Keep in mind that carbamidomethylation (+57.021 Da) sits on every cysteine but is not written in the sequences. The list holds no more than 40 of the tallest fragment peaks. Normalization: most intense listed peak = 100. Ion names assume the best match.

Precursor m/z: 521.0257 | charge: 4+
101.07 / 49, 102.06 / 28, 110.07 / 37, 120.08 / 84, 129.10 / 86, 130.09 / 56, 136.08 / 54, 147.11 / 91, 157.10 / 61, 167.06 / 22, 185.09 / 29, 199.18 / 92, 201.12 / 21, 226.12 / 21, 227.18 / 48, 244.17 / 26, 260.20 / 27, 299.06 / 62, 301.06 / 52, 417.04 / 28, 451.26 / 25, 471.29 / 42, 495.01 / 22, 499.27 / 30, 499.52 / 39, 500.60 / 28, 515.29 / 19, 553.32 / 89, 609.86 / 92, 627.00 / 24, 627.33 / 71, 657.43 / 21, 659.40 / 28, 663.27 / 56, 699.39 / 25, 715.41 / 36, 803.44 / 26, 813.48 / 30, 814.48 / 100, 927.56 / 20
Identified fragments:
- y1, 147.11
- y2, 260.20
- y4, 471.29
- y6, 699.39
- y9++, 553.32
- y10++, 609.86
- y11++, 659.40
- y13++, 803.44
- y16++++, 499.27
- b2, 185.09
- y1-H2O, 129.10
- y1-NH3, 130.09
- a2, 157.10
- Q immonium, 101.07
- H immonium, 110.07
- Y immonium, 136.08
- y16++++ 13C, 499.52
Likeliest peptide: SPQYCQVIHRLPMPNLK
Probability correct: 0.99
Not ruled out: none found
Precursor mass error: +1.3 ppm
Source protein: Methanethiol oxidase (SELENBP1, Q13228)
Precursor neutral mass: 2080.074 Da
Order not shown by the fragments: Q3-Y4, C5-Q6, H9-L11, P12-M13, P14-N15

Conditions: Taxon: Homo sapiens. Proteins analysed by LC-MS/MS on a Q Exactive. Recorded for this sample: method: Q Exactive, LC-MS/MS. Protease used: trypsin. Tandem mass spectra were obtained by HCD.